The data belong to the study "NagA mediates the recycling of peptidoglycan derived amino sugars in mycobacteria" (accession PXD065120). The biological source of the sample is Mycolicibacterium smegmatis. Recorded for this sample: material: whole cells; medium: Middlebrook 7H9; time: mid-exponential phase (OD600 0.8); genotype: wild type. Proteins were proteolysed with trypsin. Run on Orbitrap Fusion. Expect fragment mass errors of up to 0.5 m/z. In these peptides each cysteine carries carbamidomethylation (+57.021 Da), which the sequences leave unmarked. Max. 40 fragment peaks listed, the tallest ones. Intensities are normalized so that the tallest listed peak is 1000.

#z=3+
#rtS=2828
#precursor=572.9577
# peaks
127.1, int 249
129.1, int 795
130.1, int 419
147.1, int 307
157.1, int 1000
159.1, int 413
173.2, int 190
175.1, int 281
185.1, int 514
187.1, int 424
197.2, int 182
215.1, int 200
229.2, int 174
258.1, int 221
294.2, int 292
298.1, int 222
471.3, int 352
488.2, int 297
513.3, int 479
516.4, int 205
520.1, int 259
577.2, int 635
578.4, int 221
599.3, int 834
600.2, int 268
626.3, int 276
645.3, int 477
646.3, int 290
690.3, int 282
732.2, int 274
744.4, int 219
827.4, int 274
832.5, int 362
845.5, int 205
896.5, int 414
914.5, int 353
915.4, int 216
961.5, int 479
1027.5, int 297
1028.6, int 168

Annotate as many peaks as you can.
[(147.1, "y1 +K"), (294.2, "y2 +M[Oxidation]"), (520.1, "y4 +PE"), (577.2, "y5 +G"), (690.3, "y6 +L"), (471.3, "b5"), (827.4, "b8 +QID"), (914.5, "b9 +S"), (1027.5, "b10 +L"), (896.5, "b9-H2O"), (129.1, "a1 or y1-H2O"), (599.3, "b6 or b12²⁺"), (915.4, "b9 isotope"), (1028.6, "b10 isotope")]

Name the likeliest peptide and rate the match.
RADGAQIDSLLGPEM[Oxidation]K 99%

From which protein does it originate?
Carbamoyl phosphate synthase large chain (carB, A0QWS5), residues 926 to 941.